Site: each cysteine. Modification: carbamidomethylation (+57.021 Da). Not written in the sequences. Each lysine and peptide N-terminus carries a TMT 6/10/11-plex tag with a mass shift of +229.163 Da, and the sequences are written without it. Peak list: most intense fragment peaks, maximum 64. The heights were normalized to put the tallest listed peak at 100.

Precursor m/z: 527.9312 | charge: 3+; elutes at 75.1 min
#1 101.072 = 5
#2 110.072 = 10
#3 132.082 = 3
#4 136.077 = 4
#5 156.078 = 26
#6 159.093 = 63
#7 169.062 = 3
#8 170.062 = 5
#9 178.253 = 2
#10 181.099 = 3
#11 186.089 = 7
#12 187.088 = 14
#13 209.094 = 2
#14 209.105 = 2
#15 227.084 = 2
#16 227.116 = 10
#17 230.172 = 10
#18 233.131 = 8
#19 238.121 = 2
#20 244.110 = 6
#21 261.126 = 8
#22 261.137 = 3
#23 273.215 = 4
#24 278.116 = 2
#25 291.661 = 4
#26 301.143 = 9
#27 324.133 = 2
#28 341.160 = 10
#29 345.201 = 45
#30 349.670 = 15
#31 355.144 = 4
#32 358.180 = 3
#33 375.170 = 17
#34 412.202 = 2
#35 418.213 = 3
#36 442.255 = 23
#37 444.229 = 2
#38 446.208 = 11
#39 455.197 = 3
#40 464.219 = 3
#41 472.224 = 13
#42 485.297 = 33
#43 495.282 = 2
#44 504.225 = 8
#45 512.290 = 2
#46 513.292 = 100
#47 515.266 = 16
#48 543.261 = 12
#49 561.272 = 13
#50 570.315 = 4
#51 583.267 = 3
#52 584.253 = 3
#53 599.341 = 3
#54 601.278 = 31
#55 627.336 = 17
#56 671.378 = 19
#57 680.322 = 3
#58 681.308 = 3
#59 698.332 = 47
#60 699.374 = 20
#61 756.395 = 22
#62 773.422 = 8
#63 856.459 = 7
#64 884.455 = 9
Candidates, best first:
1. DPAWGQPPYNAH (prob. 99%)
Mods: only the fixed ones; Chemical formula: C70[13C]4H101N18[15N]O20; Theoretical neutral mass: 1580.7575 Da; Intensity explained: 83%; Bond coverage: 11 of 11; Source protein: Electron-transferring-flavoprotein dehydrogenase (Dhaf_2774, B8FX79); Position in protein: 90-101; Precursor neutral mass: 1580.772 Da; Specificity: one end was not made by the enzyme; Order not fixed by the main ion series: none
Peak labels: imm(Q) (101.072), imm(H) (110.072), imm(Y) (136.077), y1 (156.078), imm(W) (159.093), int GQ (186.089), y2-H2O (209.105), y2 (227.116), tag ion (230.172), int PY-CO (233.131), int WG (244.110), int PY (261.126), int YN (278.116), y5^2 (301.143), y3-NH3 (324.133), y3 (341.160), b1 (345.201), y6^2 (349.670), int PPY (358.180), int PYN (375.170), int PAWG (412.202), b2 (442.255), int PYNA (446.208), int PPYN (472.224), a3 (485.297), b3-H2O (495.282), y4 (504.225), b3 (513.292), int PPYNA (543.261), y5-NH3 (584.253), y5 (601.278), a4 (671.378), y6-NH3 (681.308), y6 (698.332), b4 (699.374), b5 (756.395), a6 (856.459), b6 (884.455)

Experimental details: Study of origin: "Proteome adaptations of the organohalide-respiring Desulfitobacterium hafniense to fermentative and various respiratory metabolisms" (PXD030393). Species of origin: Desulfitobacterium hafniense DCB-2. Sample details: strain: DCB-2; material: cells; extract: OFF-Gel peptide fraction; fraction: 04. Protein cleavage by trypsin. The peptide ions were fragmented by HCD; the mass spectrometer was Orbitrap Fusion Lumos.